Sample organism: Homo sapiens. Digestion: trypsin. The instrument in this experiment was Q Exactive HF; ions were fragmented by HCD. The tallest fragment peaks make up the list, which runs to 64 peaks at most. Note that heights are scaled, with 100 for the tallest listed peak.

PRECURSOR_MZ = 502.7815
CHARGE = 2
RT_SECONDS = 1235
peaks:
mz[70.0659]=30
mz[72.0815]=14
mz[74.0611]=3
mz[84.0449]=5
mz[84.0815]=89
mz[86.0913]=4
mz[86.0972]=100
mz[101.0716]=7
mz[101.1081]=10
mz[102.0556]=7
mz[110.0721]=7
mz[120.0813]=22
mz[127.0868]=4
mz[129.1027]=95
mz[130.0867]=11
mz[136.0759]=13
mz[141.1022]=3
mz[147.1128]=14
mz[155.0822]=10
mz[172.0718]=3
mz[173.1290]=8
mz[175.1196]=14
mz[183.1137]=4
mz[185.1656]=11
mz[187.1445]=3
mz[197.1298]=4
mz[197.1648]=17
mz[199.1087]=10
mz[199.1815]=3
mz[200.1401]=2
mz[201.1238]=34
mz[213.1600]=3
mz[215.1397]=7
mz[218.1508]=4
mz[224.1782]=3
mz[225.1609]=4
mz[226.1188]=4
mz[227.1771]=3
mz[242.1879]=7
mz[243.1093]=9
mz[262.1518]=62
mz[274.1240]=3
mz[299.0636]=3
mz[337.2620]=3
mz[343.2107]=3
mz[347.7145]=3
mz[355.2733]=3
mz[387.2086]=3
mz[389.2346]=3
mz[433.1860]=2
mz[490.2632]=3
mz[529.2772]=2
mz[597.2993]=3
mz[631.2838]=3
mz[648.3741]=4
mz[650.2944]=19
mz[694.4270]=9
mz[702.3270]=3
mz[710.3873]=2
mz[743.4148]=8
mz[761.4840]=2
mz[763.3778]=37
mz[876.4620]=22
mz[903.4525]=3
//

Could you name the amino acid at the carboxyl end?
Arginine [R].

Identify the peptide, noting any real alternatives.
{"KLLC(+57.02)LDSR": "99%"}

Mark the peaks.
84.0815 is Imm-K-NH3; 86.0972 is Imm-L/I; 101.1081 is a1; 175.1196 is y1; 224.1782 is b2-H2O; 225.1609 is b2-NH3; 242.1879 is b2; 262.1518 is y2; 337.2620 is b3-H2O; 355.2733 is b3; 387.2086 is internal LLC(+57.02); 490.2632 is y4; 650.2944 is y5; 743.4148 is b6; 763.3778 is y6; 876.4620 is y7